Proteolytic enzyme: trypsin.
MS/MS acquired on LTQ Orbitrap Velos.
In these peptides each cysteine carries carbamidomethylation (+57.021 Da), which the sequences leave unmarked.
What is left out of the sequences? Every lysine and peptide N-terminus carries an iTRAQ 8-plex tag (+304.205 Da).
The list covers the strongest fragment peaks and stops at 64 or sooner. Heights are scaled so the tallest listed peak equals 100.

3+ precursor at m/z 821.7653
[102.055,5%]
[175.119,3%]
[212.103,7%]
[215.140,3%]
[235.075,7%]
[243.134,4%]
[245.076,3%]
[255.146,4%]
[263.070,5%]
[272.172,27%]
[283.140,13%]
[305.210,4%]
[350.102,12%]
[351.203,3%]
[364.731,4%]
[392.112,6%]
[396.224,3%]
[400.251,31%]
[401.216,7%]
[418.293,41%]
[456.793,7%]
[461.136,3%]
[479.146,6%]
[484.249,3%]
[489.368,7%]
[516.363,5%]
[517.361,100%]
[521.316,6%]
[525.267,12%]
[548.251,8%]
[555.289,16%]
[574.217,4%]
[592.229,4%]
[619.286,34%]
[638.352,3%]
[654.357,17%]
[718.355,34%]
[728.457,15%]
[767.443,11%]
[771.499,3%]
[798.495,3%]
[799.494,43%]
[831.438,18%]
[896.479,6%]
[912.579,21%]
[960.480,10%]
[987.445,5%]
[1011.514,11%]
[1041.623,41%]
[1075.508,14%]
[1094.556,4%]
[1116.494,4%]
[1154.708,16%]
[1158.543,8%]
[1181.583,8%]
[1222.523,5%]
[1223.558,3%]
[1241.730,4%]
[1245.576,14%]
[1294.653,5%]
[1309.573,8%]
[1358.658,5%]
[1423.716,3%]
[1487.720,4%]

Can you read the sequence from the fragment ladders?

With a charge of 3+, the precursor at m/z 821.7653 amounts to 2462.274 Da as a neutral molecule.

Beginning at water plus a proton (19.018), read the y ions from the C-terminus:
y1 175.119: +156.101 = R
y2 272.172: +97.053 = P
y3 401.216: +129.044 = E
y4 548.251: +147.035 = M(+15.99)
y5 619.286: +71.035 = A
y6 718.355: +99.069 = V
y7 831.438: +113.083 = L/I
y8 960.480: +129.042 = E
y9 1075.508: +115.028 = D
y11 1309.573: +234.065 = tentatively M(+15.99) + S, order unknown
Taking the last y ion from MH+ leaves 1153.71 = residues not identified by this step

The b series is read from the N-terminus and starts from a proton (1.007):
b1 418.293: +417.286 = L/I with the terminal +304.21
b2 517.361: +99.068 = V
b4 728.457: +211.096 = tentatively N + P, order unknown
b5 799.494: +71.037 = A
b6 912.579: +113.085 = L/I
b7 1041.623: +129.044 = E
b8 1154.708: +113.085 = L/I
b9 1241.730: +87.022 = S

From b 1241.730, y 1075.508 and the neutral mass: 147.05 = M(+15.99)

So far the sequence reads LV[211.096]ALELSM[Oxidation]DELVAM[Oxidation]EPR, with masses in place of the unread parts. L is written for L/I.

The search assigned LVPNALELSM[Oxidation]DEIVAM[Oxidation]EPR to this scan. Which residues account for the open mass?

PN weighs 211.096, for the gap of 211.096.
Peptide mass: 2462.270 Da (calculated).

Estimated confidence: high, 99%
Annotated peaks: 175.119 -> y1, 272.172 -> y2, 401.216 -> y3, 548.251 -> y4, 619.286 -> y5, 718.355 -> y6, 831.438 -> y7, 960.480 -> y8, 1075.508 -> y9, 1309.573 -> y11, 418.293 -> b1, 517.361 -> b2, 728.457 -> b4, 799.494 -> b5, 912.579 -> b6, 1041.623 -> b7, 1154.708 -> b8, 1241.730 -> b9, 255.146 -> y2-NH3, 484.249 -> y4-CH4SO, 555.289 -> y5-CH4SO, 654.357 -> y6-CH4SO, 767.443 -> y7-CH4SO, 896.479 -> y8-CH4SO, 1011.514 -> y9-CH4SO, 1158.543 -> y10-CH4SO, 1245.576 -> y11-CH4SO, 1358.658 -> y12-CH4SO, 489.368 -> a2, 771.499 -> a5, 212.103 -> PN internal, 215.140 -> LE-CO internal, 235.075 -> SM[Oxidation] internal, 243.134 -> LE internal, 245.076 -> DE internal, 263.070 -> M[Oxidation]D internal, 283.140 -> PNA internal, 350.102 -> SM[Oxidation]D internal, 392.112 -> M[Oxidation]DE internal, 396.224 -> PNAL internal, 479.146 -> SM[Oxidation]DE internal, 525.267 -> PNALE internal, 638.352 -> PNALEL internal, 102.055 -> E immonium, 305.210 -> tag ion